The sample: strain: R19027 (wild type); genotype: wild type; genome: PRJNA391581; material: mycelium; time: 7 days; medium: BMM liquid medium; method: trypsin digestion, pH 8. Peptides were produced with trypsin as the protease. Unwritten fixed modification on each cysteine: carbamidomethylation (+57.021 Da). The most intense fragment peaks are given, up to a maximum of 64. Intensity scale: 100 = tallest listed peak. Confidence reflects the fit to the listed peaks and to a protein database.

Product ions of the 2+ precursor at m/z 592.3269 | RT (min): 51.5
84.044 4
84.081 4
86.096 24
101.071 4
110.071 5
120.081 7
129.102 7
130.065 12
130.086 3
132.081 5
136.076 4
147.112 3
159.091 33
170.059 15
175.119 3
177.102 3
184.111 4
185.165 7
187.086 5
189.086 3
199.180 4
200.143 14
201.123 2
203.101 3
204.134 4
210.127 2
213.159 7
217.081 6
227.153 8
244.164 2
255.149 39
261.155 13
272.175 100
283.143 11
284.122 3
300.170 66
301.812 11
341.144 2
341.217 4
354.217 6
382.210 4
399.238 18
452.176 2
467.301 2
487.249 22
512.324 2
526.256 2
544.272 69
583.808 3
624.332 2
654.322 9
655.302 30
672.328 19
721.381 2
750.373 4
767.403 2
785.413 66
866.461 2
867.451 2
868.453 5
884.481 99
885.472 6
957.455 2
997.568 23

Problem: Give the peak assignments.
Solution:
m/z 84.044: imm. E-H2O
m/z 84.081: imm. K-NH3
m/z 86.096: imm. L/I
m/z 101.071: imm. Q
m/z 129.102: y1-H2O
m/z 130.086: y1-NH3
m/z 147.112: y1
m/z 159.091: imm. W
m/z 185.165: internal-LV-CO
m/z 204.134: y2
m/z 213.159: internal-LV
m/z 261.155: y3
m/z 272.175: a2
m/z 284.122: internal-GPE
m/z 300.170: b2
m/z 341.144: internal-GPEG
m/z 341.217: internal-VLQ
m/z 399.238: b3
m/z 487.249: y5
m/z 512.324: b4
m/z 526.256: y6-H2O
m/z 544.272: y6
m/z 583.808: precursor-NH3++
m/z 654.322: y7-H2O
m/z 655.302: y7-NH3
m/z 672.328: y7
m/z 767.403: y8-H2O
m/z 785.413: y8
m/z 867.451: y9-NH3
m/z 884.481: y9
m/z 997.568: y10

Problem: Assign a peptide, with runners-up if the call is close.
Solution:
1) WLVLQGPEGGK | 99%

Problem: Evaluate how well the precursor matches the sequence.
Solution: From the calculated m/z, 592.3271, an error of -0.4 ppm follows.

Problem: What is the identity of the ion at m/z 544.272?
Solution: The peak at m/z 544.272 is assigned to y6, which represents the last 6 residues (GPEGGK), charge 1+.